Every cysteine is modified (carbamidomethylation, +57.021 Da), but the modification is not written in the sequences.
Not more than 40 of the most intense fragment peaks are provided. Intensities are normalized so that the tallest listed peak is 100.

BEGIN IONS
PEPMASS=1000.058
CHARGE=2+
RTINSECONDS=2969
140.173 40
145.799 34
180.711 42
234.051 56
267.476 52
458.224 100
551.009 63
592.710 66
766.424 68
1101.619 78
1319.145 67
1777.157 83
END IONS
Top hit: QTDLIVEVSQTNAIINIK
Est. probability: 60%
Assignments: 1101.619 y10; 458.224 b4

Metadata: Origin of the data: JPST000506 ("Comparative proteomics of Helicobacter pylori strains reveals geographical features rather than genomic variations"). The sample: organism: Helicobacter pylori. Digestion enzyme: trypsin.